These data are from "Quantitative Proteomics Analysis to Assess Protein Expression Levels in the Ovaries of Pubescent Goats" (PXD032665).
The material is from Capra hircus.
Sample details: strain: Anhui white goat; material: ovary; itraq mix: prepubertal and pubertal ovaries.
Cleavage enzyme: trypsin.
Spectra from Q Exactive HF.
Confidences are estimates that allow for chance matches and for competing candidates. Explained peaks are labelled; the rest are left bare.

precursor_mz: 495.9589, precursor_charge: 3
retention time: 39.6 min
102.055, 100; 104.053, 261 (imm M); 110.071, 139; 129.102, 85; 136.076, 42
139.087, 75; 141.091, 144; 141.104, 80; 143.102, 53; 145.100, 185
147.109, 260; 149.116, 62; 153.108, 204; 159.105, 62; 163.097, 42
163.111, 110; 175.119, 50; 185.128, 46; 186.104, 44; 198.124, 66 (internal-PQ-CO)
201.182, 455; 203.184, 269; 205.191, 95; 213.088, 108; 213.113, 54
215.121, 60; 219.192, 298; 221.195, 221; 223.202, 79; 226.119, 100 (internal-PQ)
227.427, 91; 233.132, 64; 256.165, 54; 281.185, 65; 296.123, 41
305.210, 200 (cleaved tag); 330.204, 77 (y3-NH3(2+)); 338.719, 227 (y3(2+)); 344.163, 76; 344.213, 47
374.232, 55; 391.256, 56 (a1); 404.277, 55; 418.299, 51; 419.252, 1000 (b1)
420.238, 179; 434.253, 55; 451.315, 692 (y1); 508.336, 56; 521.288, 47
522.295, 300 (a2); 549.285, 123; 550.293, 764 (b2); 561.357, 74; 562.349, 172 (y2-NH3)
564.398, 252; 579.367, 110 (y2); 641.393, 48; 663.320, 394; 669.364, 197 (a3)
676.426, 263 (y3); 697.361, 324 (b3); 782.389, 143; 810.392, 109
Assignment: (itraq8)-NMFLPQK(itraq8)
Conf.: 0.95
PTMs: an iTRAQ 8-plex tag on the N-terminus and an iTRAQ 8-plex tag on K7 | Molecular formula: C54[13C]14H112N16[15N]2O16S | Intensity explained: 47% | Bonds covered: 6 of 6 | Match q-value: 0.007 | Taxon: Capra hircus | Measured neutral mass: 1484.855 Da | Order not shown by the fragments: none